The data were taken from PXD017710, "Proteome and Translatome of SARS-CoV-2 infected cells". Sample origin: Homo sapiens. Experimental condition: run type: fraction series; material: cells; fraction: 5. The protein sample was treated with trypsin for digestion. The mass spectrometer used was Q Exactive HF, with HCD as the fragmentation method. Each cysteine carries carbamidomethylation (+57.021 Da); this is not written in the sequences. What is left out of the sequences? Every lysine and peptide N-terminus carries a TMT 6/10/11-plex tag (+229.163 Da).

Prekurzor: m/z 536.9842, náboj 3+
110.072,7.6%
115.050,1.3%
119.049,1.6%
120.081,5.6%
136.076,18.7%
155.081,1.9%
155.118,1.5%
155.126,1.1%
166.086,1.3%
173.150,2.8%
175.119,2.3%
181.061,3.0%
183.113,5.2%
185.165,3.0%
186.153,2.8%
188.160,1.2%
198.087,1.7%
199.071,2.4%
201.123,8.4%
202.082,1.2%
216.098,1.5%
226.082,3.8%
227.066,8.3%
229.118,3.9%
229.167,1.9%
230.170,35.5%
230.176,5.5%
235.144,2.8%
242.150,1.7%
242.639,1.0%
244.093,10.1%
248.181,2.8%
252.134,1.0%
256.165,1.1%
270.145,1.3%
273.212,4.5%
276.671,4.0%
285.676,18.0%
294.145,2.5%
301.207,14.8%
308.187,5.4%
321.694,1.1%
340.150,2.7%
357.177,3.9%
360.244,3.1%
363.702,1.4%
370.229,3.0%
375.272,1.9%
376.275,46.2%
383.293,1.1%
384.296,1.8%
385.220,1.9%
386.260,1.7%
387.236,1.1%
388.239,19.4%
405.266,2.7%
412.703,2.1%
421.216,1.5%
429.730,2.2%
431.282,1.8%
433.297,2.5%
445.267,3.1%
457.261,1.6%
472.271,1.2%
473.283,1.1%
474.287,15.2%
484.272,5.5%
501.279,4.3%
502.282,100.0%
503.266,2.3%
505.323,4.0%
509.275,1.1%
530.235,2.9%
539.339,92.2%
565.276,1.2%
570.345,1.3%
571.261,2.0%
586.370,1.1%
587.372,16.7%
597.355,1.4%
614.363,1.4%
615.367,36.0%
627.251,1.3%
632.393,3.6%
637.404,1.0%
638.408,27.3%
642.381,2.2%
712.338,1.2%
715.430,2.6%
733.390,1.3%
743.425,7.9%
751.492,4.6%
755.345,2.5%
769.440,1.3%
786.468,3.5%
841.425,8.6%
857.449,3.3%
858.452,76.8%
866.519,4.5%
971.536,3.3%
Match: ASNLQDLVYK
Conf.: 0.99
Also possible: none in contention
Modifications: only the fixed ones | Formula: C67[13C]8H123N15[15N]2O21 | Mass error: +1.2 ppm | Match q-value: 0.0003 | Protein's organism: Homo sapiens | Residues the ladder does not order: none
Peaks accounted for: imm Y 136.076; int DL-CO 201.123; int SN 202.082; int QD-CO 216.098; int DL 229.118; tag ion 230.170; int LQ 242.150; int QD 244.093; a1 273.212; b1 301.207; int LQD 357.177; a2 360.244; b2-H2O 370.229; y1 376.275; b2 388.239; a3 474.287; b3-H2O 484.272; b3 502.282; y2 539.339; a4 587.372; b4-H2O 597.355; b4 615.367; y3 638.408; a5 715.430; b5 743.425; y4 751.492; b6-NH3 841.425; b6 858.452; y5 866.519; b7 971.536